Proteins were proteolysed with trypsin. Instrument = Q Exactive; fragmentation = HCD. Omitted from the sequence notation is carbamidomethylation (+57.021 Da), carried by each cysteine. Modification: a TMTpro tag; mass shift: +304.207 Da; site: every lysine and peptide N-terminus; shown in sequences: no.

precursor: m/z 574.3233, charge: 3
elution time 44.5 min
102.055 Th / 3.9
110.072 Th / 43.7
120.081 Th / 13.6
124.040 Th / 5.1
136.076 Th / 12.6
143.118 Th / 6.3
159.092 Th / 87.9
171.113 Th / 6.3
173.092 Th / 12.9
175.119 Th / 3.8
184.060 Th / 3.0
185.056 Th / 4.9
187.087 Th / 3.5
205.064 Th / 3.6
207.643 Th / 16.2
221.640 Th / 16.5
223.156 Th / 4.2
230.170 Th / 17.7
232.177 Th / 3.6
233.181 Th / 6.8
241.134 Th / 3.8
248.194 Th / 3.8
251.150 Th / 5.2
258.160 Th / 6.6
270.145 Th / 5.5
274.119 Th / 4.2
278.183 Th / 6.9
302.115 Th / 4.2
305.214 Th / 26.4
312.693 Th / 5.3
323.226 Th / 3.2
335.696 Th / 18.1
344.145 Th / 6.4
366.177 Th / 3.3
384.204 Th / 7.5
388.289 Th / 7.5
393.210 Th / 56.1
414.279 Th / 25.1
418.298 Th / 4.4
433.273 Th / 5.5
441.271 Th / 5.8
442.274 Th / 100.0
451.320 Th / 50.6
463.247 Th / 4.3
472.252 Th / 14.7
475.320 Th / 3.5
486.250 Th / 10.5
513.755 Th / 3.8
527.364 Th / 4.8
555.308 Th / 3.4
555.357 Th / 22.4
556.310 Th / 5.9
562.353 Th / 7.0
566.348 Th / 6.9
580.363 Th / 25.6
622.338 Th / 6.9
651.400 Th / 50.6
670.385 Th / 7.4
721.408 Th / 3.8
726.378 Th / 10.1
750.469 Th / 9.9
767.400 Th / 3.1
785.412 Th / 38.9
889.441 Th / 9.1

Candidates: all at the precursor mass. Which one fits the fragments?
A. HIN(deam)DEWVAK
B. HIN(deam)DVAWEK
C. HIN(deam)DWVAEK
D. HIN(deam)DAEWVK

Answer: C, HIN(deam)DWVAEK. Matches (b and y ions) = 9 for A, 10 for B, 13 for C and 9 for D.

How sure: very high
Peak assignments: 102.055 Imm-E, 110.072 Imm-H, 143.118 int. VA-CO, 159.092 Imm-W, 171.113 int. VA, 221.640 b_1(2+), 274.119 int. DW-CO, 278.183 b_2(2+), 302.115 int. DW, 305.214 tag ion, 335.696 b_3(2+), 344.145 int. IN(deam)D, 384.204 b_4-H2O(2+), 393.210 b_4(2+), 414.279 a_1, 442.274 b_1, 451.320 y_1, 486.250 b_5(2+), 527.364 a_2, 555.357 b_2, 562.353 y_2-H2O, 580.363 y_2, 651.400 y_3, 670.385 b_3, 750.469 y_4, 767.400 b_4-H2O, 785.412 b_4